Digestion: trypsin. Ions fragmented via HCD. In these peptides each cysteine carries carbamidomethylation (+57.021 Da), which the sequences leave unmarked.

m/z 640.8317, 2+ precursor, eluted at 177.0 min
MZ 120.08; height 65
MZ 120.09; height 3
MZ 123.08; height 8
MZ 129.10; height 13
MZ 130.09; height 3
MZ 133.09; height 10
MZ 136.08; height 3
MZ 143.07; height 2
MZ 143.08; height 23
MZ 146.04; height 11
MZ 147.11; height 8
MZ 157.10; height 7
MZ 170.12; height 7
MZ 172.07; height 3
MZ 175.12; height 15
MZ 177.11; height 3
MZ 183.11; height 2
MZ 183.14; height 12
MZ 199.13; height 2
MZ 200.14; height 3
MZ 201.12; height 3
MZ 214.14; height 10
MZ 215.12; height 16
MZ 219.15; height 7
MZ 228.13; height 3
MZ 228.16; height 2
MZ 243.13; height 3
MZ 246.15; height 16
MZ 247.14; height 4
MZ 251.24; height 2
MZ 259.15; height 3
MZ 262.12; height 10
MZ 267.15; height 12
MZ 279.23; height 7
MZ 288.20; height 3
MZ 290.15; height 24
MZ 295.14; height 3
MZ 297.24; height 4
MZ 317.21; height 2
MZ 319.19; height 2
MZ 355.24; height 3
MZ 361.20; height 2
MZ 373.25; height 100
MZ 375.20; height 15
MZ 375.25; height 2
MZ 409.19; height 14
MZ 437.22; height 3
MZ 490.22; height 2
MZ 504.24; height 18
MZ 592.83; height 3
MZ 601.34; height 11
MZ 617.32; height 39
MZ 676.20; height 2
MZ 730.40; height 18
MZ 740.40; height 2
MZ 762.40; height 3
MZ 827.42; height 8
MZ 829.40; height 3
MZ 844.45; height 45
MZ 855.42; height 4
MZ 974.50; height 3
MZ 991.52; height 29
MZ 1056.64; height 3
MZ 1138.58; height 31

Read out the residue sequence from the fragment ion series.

Charge 2+ and m/z 640.8317 put the neutral mass of the precursor at 1279.649 Da.

y series from the C-terminal end, starting value H2O + H+ (19.018):
y1 175.12: +156.10 = R
y2 246.15: +71.03 = A
y3 375.20: +129.05 = E
y4 504.24: +129.04 = E
y5 617.32: +113.08 = L/I
y6 730.40: +113.08 = L/I
y7 844.45: +114.05 = N
y8 991.52: +147.07 = F
y9 1138.58: +147.06 = F
Step from the last y ion to MH+: 142.08 = maybe A + A

b series, N-terminal end first, starting from the mass of a proton (1.007):
b? 143.08: +142.07 = maybe A + A
b? 290.15: +147.07 = F
b? 437.22: +147.07 = F

Putting the steps together: {142.07}FFNLLEEAR. This is not a full sequence. Mass does not tell L from I, so L stands for either.

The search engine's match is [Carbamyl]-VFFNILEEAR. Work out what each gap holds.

Gap 142.07 -> [Carbamyl]-V (142.074)
The peptide's calculated mass is 1279.656 Da.

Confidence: high, 99%
Peak identities:
- y1, 175.12
- y2, 246.15
- y3, 375.20
- y4, 504.24
- y5, 617.32
- y6, 730.40
- y7, 844.45
- y8, 991.52
- y9, 1138.58
- b1, 143.08
- b2, 290.15
- b3, 437.22
- y7-NH3, 827.42
- internal-NI-CO, 200.14
- internal-NI, 228.13
- internal-LE, 243.13
- internal-FN, 262.12
- internal-FF-CO, 267.15
- internal-FF, 295.14
- internal-FFN, 409.19
- immonium F, 120.08